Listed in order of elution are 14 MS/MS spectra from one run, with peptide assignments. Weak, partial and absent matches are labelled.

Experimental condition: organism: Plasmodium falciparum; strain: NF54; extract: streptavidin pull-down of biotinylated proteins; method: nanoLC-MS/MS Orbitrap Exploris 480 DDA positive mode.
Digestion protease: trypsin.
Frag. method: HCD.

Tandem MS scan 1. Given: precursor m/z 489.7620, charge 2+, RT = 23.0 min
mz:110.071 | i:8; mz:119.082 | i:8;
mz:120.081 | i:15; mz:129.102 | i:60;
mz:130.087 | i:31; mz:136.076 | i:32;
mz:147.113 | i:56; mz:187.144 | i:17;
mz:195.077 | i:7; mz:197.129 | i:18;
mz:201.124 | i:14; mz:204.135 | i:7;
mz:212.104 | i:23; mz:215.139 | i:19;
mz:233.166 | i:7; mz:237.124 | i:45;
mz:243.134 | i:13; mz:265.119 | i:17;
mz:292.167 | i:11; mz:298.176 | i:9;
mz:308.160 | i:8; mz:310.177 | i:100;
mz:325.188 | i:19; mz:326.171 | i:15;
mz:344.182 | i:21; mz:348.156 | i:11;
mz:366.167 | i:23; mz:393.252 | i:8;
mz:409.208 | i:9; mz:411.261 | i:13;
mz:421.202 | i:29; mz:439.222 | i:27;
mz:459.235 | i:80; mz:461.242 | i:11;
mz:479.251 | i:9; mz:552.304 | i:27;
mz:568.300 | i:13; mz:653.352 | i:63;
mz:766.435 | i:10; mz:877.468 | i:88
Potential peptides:
1. TQ(-nh3)ITIEYK (tentative)
2. TQ(-nh3)ITLEYK (speculative)
The I/L forms fit the peaks equally well.
Observed mass: 977.509 Da
Peaks accounted for for the first candidate: 129.102 y_1-H2O, 130.087 y_1-NH3, 136.076 Imm-Y, 147.113 y_1, 187.144 internal-IT-CO, 195.077 b_2-H2O, 197.129 internal-IT-H2O, 215.139 internal-IT, 243.134 internal-IE, 292.167 y_2-H2O, 298.176 a_3, 308.160 b_3-H2O, 310.177 y_2, 326.171 b_3, 344.182 internal-TIE, 409.208 b_4-H2O, 439.222 y_3, 552.304 y_4, 653.352 y_5, 766.435 y_6, 877.468 y_7

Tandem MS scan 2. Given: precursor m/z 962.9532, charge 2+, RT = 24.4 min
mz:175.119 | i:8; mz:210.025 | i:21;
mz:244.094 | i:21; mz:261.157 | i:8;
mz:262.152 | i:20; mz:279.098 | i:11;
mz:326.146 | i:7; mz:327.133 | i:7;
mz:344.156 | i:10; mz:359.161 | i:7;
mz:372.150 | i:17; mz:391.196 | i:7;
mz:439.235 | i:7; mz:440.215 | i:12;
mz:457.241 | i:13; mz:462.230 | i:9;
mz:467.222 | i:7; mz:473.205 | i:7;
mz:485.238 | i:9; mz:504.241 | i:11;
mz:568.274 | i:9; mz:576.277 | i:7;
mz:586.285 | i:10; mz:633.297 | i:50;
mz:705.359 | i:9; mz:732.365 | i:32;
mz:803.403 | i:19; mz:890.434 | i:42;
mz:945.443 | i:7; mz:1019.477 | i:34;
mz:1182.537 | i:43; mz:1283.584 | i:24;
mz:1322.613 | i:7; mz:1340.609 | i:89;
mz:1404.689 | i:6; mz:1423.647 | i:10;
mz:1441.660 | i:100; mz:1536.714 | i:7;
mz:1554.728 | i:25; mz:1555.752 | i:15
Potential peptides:
1. YDIENEQTNLSINENK picked at isotope +1 (tentative)
Observed mass: 1923.892 Da (M+1 peak)
Peaks accounted for: 261.157 y_2, 279.098 b_2, 457.241 y_8-H2O²⁺, 504.241 y_4

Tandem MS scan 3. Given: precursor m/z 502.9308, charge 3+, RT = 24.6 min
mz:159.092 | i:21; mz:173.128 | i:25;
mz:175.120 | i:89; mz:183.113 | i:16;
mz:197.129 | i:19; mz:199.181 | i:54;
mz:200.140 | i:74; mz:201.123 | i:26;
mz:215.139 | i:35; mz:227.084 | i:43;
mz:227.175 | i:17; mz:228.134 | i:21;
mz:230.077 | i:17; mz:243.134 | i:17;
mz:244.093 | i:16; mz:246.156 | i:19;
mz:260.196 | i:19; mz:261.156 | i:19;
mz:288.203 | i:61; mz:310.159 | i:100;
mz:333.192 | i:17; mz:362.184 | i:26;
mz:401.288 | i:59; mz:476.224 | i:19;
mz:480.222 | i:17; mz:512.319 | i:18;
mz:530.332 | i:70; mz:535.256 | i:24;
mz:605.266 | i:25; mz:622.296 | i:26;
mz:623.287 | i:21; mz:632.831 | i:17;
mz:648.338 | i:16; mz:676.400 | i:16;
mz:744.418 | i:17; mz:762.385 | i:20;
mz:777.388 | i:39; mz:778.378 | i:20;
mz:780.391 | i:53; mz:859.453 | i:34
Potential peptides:
1. EIHNEK(bio)EIIR (good)
Precursor error: +3.0 ppm; Observed mass: 1505.771 Da; Residues the ladder does not order: E1-I2, H3-E5
Peaks accounted for: 175.120 y_1, 215.139 a_2, 243.134 b_2, 288.203 y_2, 362.184 b_3-H2O, 401.288 y_3, 476.224 b_4-H2O, 480.222 b_6-H2O²⁺, 512.319 y_4-H2O, 530.332 y_4, 605.266 b_5-H2O, 623.287 b_5, 632.831 y_8²⁺

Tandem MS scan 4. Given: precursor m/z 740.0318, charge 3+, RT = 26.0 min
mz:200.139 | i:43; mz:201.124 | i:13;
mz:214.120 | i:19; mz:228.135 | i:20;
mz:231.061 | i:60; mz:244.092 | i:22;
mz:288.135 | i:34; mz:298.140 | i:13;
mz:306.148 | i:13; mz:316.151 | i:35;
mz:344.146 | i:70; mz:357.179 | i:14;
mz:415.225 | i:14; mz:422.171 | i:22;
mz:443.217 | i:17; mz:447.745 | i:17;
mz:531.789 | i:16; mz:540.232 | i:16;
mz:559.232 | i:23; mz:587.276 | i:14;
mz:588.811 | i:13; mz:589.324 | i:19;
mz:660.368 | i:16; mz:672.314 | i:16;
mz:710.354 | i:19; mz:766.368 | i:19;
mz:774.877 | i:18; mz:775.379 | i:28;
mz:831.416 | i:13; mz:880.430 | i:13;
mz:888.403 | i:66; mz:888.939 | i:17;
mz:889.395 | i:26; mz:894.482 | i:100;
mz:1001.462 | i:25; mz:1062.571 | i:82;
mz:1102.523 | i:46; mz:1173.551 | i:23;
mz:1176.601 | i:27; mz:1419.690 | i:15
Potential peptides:
1. N(deam)DIVNIENENPAPHATNNIK (firm)
Precursor error: +3.3 ppm; Observed mass: 2217.074 Da; Residues the ladder does not order: N1-D2, N8-E9, P11-A12, P13-H14, A15-K20
Peaks accounted for: 200.139 internal-NI-CO, 214.120 internal-VN, 228.135 internal-NI, 231.061 b_2, 244.092 internal-EN, 316.151 a_3, 344.146 b_3, 357.179 internal-NIE, 443.217 b_4, 447.745 y_8²⁺, 531.789 y_10²⁺, 540.232 b_5-NH3, 588.811 y_11²⁺, 660.368 y_6, 710.354 y_13²⁺, 766.368 y_14-NH3²⁺, 774.877 y_14²⁺, 775.379 y_14²⁺ isotope, 831.416 y_15²⁺, 894.482 y_8, 1062.571 y_10, 1419.690 y_13

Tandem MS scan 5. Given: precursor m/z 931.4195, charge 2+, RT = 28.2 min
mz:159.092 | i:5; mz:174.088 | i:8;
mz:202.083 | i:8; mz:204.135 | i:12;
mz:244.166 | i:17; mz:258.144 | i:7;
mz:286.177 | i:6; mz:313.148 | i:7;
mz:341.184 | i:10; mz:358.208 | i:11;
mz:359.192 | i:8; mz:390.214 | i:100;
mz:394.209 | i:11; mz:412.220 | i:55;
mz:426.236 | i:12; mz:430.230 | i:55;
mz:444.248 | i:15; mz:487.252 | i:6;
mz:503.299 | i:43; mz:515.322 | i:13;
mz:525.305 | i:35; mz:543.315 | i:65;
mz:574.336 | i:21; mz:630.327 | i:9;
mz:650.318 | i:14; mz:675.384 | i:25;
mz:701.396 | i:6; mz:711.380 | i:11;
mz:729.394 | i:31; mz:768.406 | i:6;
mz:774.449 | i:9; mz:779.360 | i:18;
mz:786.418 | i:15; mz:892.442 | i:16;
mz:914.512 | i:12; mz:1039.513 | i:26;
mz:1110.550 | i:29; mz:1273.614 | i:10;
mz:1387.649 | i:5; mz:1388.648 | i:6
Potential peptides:
1. NSN(deam)GTNYAFIEYENPK (fair)
2. NSNGTN(deam)YAFIEYENPK (speculative)
Observed mass: 1860.824 Da
Peaks accounted for for the first candidate: 174.088 a_2, 202.083 b_2, 244.166 y_2, 341.184 y_3-NH3, 358.208 y_3, 487.252 y_4, 650.318 y_5, 779.360 y_6, 892.442 y_7, 1039.513 y_8, 1110.550 y_9, 1273.614 y_10, 1387.649 y_11, 1388.648 y_11 isotope

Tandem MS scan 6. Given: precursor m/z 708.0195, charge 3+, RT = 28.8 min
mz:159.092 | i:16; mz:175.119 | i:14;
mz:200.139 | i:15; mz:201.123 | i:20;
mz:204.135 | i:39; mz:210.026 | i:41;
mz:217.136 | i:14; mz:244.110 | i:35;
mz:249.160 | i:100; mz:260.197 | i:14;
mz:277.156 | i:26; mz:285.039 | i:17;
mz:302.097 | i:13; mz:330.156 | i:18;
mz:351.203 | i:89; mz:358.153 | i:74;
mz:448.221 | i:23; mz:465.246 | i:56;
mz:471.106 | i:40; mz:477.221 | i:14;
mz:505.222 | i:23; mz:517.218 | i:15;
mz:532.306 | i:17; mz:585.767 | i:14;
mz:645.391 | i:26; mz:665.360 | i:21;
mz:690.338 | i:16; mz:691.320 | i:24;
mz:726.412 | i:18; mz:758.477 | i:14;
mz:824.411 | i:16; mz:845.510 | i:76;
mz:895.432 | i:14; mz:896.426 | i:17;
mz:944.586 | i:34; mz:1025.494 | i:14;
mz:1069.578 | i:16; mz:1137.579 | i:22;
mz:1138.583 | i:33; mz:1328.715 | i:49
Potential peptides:
1. IYN(deam)GEDTPYTLQSHELLK (tentative)
2. IYNGEDTPYTLQ(deam)SHELLK (speculative)
Observed mass: 2121.037 Da
Peaks accounted for for the first candidate: 249.160 a_2, 260.197 y_2, 277.156 b_2, 726.412 y_6, 1328.715 y_11

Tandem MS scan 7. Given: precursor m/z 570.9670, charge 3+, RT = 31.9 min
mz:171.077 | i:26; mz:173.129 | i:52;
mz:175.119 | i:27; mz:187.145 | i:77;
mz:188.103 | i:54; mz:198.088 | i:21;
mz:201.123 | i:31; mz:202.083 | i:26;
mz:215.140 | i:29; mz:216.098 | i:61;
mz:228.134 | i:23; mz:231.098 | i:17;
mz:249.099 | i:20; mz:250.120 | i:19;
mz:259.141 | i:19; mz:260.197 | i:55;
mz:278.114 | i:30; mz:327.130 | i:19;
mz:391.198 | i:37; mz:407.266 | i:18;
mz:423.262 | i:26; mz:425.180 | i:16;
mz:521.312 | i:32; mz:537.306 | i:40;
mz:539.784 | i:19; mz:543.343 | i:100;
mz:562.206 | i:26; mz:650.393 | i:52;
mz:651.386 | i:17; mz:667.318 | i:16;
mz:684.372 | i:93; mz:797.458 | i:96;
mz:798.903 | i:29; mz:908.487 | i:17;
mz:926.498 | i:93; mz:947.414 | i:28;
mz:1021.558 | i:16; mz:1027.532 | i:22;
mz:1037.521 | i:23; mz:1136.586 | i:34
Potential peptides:
1. LSNMKDEEILNYLK picked at isotope +1 (firm)
Observed mass: 1709.879 Da (M+1 peak); Residues the ladder does not order: N3-K5, L13-K14
Peaks accounted for: 173.129 a_2, 201.123 b_2, 260.197 y_2, 391.198 internal-LNY, 423.262 y_3, 537.306 y_4, 650.393 y_5, 798.903 y_13²⁺, 947.414 b_8, 1021.558 y_8, 1136.586 y_9

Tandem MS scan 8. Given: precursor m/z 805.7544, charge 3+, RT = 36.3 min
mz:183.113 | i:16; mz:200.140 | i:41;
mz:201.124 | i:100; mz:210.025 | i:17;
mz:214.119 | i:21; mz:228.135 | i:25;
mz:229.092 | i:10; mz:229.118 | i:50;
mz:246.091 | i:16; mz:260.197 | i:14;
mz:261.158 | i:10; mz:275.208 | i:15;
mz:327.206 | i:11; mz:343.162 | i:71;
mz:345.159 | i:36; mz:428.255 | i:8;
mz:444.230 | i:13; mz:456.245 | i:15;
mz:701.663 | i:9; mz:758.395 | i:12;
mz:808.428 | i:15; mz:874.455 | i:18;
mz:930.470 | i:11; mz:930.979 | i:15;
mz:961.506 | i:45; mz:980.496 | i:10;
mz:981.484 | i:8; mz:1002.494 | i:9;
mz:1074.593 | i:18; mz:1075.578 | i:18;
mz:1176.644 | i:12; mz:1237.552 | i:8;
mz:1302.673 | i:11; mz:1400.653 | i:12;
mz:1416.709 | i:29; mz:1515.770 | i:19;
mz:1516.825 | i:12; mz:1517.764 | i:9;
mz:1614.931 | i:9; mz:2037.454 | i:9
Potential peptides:
1. DLNIVNMVVNNNISNDEQIKK picked at isotope +1 (firm)
Observed mass: 2414.241 Da (M+1 peak); Residues the ladder does not order: D1-L2, N6-V8, N15-I19
Peaks accounted for: 200.140 internal-LN-CO, 201.124 a_2, 214.119 internal-VN, 228.135 internal-LN, 229.092 internal-NN, 229.118 b_2, 246.091 internal-NM, 275.208 y_2, 327.206 internal-NIV, 343.162 b_3, 345.159 internal-VNM, 428.255 a_4, 444.230 internal-VNMV, 456.245 b_4, 758.395 y_13²⁺, 874.455 y_7, 930.470 y_16²⁺, 930.979 y_16²⁺ isotope, 961.506 y_8, 1074.593 y_9, 1302.673 y_11, 1416.709 y_12, 1515.770 y_13

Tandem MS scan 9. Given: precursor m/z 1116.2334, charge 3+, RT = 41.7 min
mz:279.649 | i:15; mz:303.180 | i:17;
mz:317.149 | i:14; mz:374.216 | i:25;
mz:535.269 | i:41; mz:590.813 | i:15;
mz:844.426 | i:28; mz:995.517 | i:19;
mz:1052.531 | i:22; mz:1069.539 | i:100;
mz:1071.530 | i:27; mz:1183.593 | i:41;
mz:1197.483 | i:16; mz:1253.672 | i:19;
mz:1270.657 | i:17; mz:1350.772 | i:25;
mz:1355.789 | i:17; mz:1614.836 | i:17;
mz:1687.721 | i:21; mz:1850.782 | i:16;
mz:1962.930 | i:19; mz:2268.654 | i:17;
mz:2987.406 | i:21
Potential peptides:
1. AGGLGINLTSADTVIIYDSDWNPQNDLQAGAR picked at isotope +1 (tentative)
Observed mass: 3345.678 Da (M+1 peak)
Peaks accounted for: 303.180 y_3, 374.216 y_4, 535.269 y_10²⁺, 844.426 y_8, 1052.531 b_12-H2O, 1069.539 y_10, 1183.593 y_11, 1270.657 b_14, 1962.930 y_17

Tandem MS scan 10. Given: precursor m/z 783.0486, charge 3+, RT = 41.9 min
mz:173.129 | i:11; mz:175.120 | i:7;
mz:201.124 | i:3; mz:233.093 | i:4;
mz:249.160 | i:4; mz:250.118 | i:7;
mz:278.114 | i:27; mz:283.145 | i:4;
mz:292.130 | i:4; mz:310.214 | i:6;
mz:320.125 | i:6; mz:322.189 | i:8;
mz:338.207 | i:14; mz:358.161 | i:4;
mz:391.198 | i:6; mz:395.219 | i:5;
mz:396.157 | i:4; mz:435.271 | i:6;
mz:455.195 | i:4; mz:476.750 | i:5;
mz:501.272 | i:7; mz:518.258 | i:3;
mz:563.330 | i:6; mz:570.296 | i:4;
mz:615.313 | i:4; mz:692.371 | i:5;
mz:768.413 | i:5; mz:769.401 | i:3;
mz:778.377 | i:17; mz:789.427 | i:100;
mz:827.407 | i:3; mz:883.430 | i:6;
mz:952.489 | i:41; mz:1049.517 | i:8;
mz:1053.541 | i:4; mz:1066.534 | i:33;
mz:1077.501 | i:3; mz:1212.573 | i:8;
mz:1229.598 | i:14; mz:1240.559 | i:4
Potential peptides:
1. N(deam)GFYVLDELNQGLDHINEQK (fair)
Observed mass: 2346.124 Da
Peaks accounted for: 292.130 a_3, 320.125 b_3, 518.258 y_4, 768.413 y_6, 883.430 y_7, 1053.541 y_9

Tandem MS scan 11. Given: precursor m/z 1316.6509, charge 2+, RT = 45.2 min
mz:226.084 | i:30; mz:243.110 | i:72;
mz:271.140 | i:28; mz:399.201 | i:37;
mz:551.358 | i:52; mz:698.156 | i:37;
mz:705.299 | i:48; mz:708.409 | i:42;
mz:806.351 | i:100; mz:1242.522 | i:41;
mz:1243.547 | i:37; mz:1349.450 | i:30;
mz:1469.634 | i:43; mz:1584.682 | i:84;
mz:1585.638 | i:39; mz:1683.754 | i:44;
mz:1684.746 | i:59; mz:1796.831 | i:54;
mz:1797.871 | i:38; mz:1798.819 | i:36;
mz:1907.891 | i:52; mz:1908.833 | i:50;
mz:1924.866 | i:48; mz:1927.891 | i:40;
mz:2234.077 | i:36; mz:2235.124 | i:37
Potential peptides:
1. GVNQPVIQLVDNIC(cam)YITSQNHGY (good)
Precursor error: +4.6 ppm; Observed mass: 2631.287 Da; Peptide ends: one end was not made by the enzyme; Residues the ladder does not order: G1-N3, P5-I7, N12-I13, C14-I16, S18-Y23
Peaks accounted for: 243.110 internal-NQ, 271.140 b_3, 399.201 b_4, 551.358 internal-PVIQL, 705.299 y_6, 708.409 b_7, 806.351 y_7, 1242.522 y_10, 1469.634 y_12, 1584.682 y_13, 1683.754 y_14, 1684.746 y_14 isotope, 1796.831 y_15, 1907.891 y_16-NH3, 1924.866 y_16, 2234.077 y_19

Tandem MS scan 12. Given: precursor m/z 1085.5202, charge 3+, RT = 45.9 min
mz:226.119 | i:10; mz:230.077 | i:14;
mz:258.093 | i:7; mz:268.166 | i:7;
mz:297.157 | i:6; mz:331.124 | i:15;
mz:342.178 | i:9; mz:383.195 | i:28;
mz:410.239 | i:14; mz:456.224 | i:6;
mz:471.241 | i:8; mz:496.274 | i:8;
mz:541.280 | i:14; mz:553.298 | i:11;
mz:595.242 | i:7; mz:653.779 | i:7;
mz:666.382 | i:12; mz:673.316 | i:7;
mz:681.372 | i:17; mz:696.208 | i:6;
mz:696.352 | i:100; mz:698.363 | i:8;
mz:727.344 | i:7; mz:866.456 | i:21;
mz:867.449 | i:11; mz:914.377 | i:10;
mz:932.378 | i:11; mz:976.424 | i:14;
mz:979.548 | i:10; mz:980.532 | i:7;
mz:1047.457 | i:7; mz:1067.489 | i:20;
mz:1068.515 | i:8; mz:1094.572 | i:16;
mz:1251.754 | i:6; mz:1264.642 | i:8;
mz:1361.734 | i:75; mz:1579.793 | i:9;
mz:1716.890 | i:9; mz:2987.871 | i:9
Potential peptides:
1. NDTPC(cam)GSTVGSMVAANLSMPGIDIGIPQLAMH (good)
Precursor error: +4.5 ppm; Observed mass: 3253.539 Da; Peptide ends: one end was not made by the enzyme; Residues the ladder does not order: N1-D2, P4-V9, G10-L17, S18-M19, P20-I22, G25-I26, P27-Q28, L29-H32
Peaks accounted for: 226.119 internal-PQ, 230.077 b_2, 258.093 internal-PC(cam), 268.166 internal-PGI, 331.124 b_3, 383.195 internal-PGID, 410.239 internal-PQLA, 471.241 y_4, 541.280 internal-PQLAM, 553.298 internal-PGIDIG, 681.372 y_13²⁺, 696.352 y_6, 866.456 y_8, 914.377 b_9-H2O, 932.378 b_9, 979.548 y_9, 1094.572 y_10, 1361.734 y_13, 1579.793 y_15

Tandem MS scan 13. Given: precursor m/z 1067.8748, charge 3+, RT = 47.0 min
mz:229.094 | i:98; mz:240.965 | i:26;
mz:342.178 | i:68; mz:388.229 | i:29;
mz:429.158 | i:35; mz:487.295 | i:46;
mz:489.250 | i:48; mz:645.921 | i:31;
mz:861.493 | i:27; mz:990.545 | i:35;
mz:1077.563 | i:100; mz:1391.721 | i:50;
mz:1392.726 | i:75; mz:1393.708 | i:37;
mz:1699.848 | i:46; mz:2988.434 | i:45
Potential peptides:
1. NNIFLPYNINDTNYLSNLSENFIVNVR picked at isotope +1 (fair)
Observed mass: 3200.603 Da (M+1 peak)
Peaks accounted for: 229.094 b_2, 342.178 b_3, 388.229 y_3, 487.295 y_4, 489.250 b_4, 861.493 y_7, 990.545 y_8, 1077.563 y_9, 1391.721 y_12, 1392.726 y_12 isotope

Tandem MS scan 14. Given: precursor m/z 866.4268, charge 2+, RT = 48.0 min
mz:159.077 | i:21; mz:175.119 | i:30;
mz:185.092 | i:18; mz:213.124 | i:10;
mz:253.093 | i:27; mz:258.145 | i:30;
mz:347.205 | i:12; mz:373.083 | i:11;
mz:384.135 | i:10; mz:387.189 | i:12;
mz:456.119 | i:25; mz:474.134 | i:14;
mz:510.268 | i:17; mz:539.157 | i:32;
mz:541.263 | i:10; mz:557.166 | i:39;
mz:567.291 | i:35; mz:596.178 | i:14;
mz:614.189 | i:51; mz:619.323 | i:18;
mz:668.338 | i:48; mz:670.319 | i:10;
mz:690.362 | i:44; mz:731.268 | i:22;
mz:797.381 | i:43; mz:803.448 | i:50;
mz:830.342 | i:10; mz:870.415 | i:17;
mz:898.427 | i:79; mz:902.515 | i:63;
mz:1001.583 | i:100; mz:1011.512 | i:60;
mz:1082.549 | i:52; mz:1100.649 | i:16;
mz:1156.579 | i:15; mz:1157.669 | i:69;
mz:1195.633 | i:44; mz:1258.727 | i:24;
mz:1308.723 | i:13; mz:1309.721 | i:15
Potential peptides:
1. C(pyrocam)GDGTTGVVVLAAEMLR (fair)
Observed mass: 1730.839 Da
Peaks accounted for: 159.077 internal-GT, 175.119 y_1, 258.145 internal-TGV, 373.083 b_4, 456.119 b_5-H2O, 474.134 b_5, 557.166 b_6-H2O, 614.189 b_7-H2O, 619.323 y_5, 690.362 y_6, 731.268 b_8, 803.448 y_7, 830.342 b_9, 902.515 y_8, 1001.583 y_9, 1100.649 y_10, 1157.669 y_11, 1258.727 y_12